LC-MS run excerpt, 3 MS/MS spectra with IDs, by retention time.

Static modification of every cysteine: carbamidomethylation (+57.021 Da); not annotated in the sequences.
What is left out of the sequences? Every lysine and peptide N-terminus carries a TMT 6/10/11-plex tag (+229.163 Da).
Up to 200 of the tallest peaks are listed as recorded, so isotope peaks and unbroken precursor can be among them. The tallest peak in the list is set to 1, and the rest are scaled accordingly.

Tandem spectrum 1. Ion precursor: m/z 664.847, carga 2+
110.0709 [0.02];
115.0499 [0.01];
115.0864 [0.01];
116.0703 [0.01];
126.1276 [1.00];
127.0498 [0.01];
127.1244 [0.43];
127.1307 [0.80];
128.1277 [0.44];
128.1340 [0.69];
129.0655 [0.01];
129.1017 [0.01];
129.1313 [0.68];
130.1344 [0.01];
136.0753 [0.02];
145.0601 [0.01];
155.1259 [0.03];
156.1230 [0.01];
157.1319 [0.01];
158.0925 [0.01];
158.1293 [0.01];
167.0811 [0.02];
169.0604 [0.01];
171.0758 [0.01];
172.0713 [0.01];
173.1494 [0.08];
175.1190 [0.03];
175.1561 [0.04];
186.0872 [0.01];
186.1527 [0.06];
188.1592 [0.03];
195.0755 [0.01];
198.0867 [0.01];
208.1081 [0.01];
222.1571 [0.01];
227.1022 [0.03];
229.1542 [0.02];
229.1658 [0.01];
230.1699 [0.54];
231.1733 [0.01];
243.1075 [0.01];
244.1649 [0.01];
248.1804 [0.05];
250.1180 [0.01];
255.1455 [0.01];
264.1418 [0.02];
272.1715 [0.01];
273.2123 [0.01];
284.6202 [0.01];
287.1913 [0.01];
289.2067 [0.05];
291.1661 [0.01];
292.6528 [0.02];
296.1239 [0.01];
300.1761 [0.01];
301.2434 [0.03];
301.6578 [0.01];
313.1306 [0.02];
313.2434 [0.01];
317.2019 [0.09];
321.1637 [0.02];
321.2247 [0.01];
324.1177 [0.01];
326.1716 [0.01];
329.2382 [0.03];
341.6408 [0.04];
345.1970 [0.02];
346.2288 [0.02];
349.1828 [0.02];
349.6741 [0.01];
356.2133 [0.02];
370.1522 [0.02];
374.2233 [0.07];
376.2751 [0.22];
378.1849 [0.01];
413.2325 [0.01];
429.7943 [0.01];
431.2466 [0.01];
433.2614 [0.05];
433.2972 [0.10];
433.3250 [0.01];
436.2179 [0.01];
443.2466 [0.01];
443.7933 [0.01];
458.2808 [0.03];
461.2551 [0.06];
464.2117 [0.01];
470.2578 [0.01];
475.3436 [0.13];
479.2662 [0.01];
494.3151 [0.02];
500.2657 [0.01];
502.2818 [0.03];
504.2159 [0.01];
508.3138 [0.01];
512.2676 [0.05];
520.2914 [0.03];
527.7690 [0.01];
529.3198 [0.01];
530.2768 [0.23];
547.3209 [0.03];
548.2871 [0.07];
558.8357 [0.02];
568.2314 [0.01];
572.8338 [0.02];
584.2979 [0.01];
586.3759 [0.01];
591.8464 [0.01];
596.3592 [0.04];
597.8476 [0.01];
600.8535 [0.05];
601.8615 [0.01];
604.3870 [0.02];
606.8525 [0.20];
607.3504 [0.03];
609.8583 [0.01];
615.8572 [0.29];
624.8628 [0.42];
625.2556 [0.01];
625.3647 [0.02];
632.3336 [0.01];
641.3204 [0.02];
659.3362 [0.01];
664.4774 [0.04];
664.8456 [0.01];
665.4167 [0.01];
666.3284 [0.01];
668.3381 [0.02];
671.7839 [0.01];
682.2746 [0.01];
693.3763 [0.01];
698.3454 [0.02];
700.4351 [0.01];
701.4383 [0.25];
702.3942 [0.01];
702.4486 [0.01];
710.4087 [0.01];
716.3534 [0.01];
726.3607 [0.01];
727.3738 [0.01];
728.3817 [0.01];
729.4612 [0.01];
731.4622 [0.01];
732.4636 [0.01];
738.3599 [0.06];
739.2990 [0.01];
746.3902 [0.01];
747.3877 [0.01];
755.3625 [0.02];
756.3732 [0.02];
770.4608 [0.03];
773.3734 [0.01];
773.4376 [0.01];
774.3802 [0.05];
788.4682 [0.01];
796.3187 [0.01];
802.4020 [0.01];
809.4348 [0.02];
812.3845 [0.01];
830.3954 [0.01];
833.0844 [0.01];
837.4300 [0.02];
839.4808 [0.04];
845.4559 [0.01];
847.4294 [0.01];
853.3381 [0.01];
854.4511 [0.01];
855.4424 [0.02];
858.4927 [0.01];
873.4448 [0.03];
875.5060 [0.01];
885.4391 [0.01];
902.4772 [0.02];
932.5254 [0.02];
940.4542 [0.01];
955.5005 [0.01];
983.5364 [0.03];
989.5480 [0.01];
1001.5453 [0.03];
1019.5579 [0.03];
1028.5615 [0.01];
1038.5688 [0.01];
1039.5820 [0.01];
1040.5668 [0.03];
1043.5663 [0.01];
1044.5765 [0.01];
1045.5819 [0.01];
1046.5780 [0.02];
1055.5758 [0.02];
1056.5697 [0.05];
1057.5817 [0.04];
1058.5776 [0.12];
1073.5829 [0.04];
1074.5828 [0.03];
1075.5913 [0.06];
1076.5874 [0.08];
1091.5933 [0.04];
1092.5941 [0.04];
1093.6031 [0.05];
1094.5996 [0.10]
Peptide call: SGSS(ph)PEVK
How sure: very high, 99%
Runners-up: none in contention
Fragment assignments: 376.2751 [y1] | 475.3436 [y2] | 604.3870 [y3] | 701.4383 [y4] | 317.2019 [b1] | 374.2233 [b2] | 461.2551 [b3] | 586.3759 [y3-H2O] | 770.4608 [y5-H3PO4] | 356.2133 [b2-H2O] | 443.2466 [b3-H2O] | 530.2768 [b4-H3PO4] | 756.3732 [b6-H3PO4] | 855.4424 [b7-H3PO4] | 289.2067 [a1] | 346.2288 [a2] | 433.2614 [a3] | 615.8572 [p-H3PO4^2] | 664.8456 [p^2] | 326.1716 [int. PEV] | 230.1699 [intact tag] | 126.1276 [reporter ion] | 127.1244 [reporter ion] | 127.1307 [reporter ion] | 128.1277 [reporter ion] | 128.1340 [reporter ion] | 129.1313 [reporter ion] | 130.1344 [reporter ion] | 231.1733 [intact tag 13C]

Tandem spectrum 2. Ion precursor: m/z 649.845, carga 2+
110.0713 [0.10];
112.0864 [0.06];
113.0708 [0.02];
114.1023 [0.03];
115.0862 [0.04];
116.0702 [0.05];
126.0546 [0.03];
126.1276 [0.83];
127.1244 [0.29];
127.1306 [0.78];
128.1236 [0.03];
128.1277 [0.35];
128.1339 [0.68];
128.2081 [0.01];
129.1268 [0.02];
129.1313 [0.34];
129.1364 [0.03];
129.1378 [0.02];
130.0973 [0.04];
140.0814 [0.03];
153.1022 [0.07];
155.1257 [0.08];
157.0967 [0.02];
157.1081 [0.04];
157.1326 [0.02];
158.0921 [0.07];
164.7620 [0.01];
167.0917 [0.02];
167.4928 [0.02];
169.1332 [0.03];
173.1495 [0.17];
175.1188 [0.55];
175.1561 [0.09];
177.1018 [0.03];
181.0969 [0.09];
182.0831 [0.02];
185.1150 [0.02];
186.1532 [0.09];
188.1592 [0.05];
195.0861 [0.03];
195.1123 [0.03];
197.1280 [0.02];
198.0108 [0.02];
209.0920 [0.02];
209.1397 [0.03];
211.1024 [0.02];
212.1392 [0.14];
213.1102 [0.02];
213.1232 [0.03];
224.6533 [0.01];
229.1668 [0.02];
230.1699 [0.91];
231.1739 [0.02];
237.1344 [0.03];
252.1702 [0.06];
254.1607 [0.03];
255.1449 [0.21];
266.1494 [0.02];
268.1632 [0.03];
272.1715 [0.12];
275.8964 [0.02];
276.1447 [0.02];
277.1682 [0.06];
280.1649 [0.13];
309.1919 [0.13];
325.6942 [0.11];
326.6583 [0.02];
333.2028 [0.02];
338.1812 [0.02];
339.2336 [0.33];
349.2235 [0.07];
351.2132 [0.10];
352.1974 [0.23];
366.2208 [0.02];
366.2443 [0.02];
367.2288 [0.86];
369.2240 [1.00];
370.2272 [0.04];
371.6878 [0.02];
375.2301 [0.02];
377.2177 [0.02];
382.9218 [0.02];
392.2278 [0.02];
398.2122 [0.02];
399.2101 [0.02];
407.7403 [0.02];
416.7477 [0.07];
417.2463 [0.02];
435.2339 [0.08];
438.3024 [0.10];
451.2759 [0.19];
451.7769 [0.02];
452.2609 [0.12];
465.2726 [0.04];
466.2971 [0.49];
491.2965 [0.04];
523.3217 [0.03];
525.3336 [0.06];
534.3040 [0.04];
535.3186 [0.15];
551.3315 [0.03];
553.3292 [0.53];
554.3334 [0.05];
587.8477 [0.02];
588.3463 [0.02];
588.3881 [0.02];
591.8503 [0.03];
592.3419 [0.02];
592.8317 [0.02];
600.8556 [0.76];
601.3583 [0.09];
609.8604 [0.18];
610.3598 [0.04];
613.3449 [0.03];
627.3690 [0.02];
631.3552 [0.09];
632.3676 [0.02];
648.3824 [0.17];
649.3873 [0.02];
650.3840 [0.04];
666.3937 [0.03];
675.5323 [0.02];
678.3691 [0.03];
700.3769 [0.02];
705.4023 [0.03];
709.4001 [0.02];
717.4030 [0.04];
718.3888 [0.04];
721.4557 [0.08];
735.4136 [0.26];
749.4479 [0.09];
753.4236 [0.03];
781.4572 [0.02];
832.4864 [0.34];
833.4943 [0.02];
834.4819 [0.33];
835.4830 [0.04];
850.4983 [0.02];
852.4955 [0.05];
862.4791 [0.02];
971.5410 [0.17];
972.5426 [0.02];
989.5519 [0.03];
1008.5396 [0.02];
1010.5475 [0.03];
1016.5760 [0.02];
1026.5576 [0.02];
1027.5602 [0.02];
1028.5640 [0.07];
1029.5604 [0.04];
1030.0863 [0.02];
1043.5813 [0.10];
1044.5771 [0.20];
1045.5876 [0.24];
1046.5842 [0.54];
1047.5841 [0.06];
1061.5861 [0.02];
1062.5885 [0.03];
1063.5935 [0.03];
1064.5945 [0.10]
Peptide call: HVSPVT(ph)PPR
How sure: very high, 99%
Runners-up: none in contention
Fragment assignments: 175.1188 [y1] | 272.1715 [y2] | 369.2240 [y3] | 367.2288 [b1] | 466.2971 [b2] | 553.3292 [b3] | 325.6942 [b4^2] | 749.4479 [b5] | 375.2301 [b5^2] | 157.1081 [y1-H2O] | 158.0921 [y1-NH3] | 254.1607 [y2-H2O] | 255.1449 [y2-NH3] | 351.2132 [y3-H2O] | 352.1974 [y3-NH3] | 452.2609 [y4-H3PO4] | 551.3315 [y5-H3PO4] | 735.4136 [y7-H3PO4] | 834.4819 [y8-H3PO4] | 535.3186 [b3-H2O] | 632.3676 [b4-H2O] | 366.2208 [b5-H2O^2] | 832.4864 [b6-H3PO4] | 416.7477 [b6-H3PO4^2] | 465.2726 [b7-H3PO4^2] | 339.2336 [a1] | 438.3024 [a2] | 525.3336 [a3] | 721.4557 [a5] | 600.8556 [p-H3PO4^2] | 169.1332 [int. PV-CO] | 195.1123 [int. PP] | 197.1280 [int. PV] | 110.0713 [imm(H)] | 112.0864 [imm(R-NH3)] | 230.1699 [intact tag] | 126.1276 [reporter ion] | 127.1244 [reporter ion] | 127.1306 [reporter ion] | 128.1236 [reporter ion] | 128.1277 [reporter ion] | 128.1339 [reporter ion] | 129.1268 [reporter ion] | 129.1313 [reporter ion] | 129.1364 [reporter ion] | 129.1378 [reporter ion] | 231.1739 [intact tag 13C] | 370.2272 [y3 13C] | 417.2463 [b6-H3PO4^2 13C] | 554.3334 [b3 13C] | 601.3583 [p-H3PO4^2 13C] | 833.4943 [b6-H3PO4 13C] | 835.4830 [y8-H3PO4 13C]

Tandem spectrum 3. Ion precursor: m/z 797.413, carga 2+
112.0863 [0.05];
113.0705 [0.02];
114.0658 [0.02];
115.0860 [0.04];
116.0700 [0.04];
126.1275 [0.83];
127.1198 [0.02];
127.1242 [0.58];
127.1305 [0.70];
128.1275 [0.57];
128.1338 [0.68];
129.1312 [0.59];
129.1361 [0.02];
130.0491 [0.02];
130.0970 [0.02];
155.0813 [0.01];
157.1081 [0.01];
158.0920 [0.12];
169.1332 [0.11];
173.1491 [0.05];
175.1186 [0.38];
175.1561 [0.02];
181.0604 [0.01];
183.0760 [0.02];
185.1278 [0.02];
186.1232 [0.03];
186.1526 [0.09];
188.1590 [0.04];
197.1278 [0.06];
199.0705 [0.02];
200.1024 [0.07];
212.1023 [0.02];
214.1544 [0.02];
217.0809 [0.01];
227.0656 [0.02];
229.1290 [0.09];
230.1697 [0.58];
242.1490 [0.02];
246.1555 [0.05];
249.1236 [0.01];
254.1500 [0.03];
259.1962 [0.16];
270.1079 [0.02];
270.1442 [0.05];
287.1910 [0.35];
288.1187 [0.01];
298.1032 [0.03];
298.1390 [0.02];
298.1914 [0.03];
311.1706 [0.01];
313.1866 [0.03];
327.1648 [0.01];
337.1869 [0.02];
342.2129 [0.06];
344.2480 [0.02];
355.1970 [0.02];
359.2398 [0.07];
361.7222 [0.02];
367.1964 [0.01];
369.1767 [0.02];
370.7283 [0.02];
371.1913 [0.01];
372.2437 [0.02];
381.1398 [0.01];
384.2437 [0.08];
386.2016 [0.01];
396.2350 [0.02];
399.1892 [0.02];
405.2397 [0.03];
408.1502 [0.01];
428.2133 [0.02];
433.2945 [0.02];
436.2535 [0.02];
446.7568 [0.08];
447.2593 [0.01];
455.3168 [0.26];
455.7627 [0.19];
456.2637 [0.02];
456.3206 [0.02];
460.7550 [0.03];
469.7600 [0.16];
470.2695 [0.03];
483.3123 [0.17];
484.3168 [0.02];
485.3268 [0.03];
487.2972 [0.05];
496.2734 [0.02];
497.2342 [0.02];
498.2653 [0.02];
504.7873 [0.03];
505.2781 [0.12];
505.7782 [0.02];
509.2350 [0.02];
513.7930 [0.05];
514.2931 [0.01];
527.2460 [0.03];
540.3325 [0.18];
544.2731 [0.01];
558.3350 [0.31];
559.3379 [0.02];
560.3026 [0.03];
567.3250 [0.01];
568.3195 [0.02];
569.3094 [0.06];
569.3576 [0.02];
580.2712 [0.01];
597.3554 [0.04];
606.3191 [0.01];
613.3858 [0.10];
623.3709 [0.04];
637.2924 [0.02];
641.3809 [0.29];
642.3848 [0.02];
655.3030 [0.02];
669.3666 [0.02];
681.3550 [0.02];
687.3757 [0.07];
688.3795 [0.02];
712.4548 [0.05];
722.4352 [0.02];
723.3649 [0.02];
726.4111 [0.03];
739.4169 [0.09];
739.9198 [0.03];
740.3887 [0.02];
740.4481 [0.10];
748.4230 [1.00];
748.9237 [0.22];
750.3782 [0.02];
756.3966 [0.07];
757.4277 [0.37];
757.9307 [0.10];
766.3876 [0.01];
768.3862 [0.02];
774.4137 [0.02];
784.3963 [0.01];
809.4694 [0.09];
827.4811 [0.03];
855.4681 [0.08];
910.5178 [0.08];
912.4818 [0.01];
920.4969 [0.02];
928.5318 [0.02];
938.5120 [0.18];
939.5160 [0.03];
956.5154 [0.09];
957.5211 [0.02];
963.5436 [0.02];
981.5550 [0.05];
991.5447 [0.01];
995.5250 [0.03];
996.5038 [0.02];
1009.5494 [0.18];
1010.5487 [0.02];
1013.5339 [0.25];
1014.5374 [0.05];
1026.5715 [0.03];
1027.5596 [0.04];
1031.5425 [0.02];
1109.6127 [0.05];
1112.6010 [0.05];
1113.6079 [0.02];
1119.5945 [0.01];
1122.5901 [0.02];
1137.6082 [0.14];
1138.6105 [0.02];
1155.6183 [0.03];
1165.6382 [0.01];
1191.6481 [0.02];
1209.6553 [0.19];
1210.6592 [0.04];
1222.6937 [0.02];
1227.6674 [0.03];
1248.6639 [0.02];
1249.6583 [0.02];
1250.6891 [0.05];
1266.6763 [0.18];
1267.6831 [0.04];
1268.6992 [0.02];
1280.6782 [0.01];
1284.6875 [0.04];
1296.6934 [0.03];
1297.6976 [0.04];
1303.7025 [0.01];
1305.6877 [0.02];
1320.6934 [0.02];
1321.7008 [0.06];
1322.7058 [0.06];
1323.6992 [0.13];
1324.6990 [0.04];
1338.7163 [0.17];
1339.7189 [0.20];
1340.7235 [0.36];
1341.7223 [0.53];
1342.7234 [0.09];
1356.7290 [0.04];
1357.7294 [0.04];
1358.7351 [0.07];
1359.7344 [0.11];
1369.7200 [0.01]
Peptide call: GPVGTVS(ph)EAQLAR
How sure: very high, 99%
Runners-up: none in contention
Fragment assignments: 175.1186 [y1] | 246.1555 [y2] | 359.2398 [y3] | 487.2972 [y4] | 558.3350 [y5] | 687.3757 [y6] | 287.1910 [b1] | 384.2437 [b2] | 483.3123 [b3] | 540.3325 [b4] | 641.3809 [b5] | 740.4481 [b6] | 157.1081 [y1-H2O] | 158.0920 [y1-NH3] | 229.1290 [y2-NH3] | 342.2129 [y3-NH3] | 470.2695 [y4-NH3] | 669.3666 [y6-H2O] | 756.3966 [y7-H3PO4] | 855.4681 [y8-H3PO4] | 956.5154 [y9-H3PO4] | 1013.5339 [y10-H3PO4] | 1112.6010 [y11-H3PO4] | 1209.6553 [y12-H3PO4] | 623.3709 [b5-H2O] | 722.4352 [b6-H2O] | 809.4694 [b7-H3PO4] | 938.5120 [b8-H3PO4] | 1009.5494 [b9-H3PO4] | 1137.6082 [b10-H3PO4] | 1250.6891 [b11-H3PO4] | 259.1962 [a1] | 455.3168 [a3] | 613.3858 [a5] | 712.4548 [a6] | 748.4230 [p-H3PO4^2] | 169.1332 [int. PV-CO] | 185.1278 [int. LA] | 197.1278 [int. PV] | 200.1024 [int. AQ] | 214.1544 [int. QL-CO] | 242.1490 [int. QL] | 254.1500 [int. PVG] | 313.1866 [int. AQL] | 355.1970 [int. PVGT] | 112.0863 [imm(R-NH3)] | 230.1697 [intact tag] | 126.1275 [reporter ion] | 127.1198 [reporter ion] | 127.1242 [reporter ion] | 127.1305 [reporter ion] | 128.1275 [reporter ion] | 128.1338 [reporter ion] | 129.1312 [reporter ion] | 129.1361 [reporter ion] | 456.3206 [a3 13C] | 484.3168 [b3 13C] | 559.3379 [y5 13C] | 642.3848 [b5 13C] | 688.3795 [y6 13C] | 748.9237 [p-H3PO4^2 13C] | 939.5160 [b8-H3PO4 13C] | 957.5211 [y9-H3PO4 13C] | 1010.5487 [b9-H3PO4 13C] | 1014.5374 [y10-H3PO4 13C] | 1113.6079 [y11-H3PO4 13C] | 1138.6105 [b10-H3PO4 13C] | 1210.6592 [y12-H3PO4 13C]

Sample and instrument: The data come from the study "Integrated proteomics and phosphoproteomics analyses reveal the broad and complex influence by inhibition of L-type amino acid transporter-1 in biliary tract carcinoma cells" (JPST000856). The sample originates from Homo sapiens. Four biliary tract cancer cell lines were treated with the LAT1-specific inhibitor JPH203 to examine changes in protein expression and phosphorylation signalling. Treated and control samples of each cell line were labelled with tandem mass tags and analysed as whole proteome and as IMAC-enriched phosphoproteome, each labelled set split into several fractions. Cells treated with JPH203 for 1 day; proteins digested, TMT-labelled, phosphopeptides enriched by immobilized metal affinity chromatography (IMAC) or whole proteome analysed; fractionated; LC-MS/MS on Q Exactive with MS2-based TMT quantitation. Experimental condition: strain: HuCCT1; material: biliary tract cancer cells; extract: IMAC phosphopeptide enrichment. Digestion protease: trypsin. The data come from Q Exactive.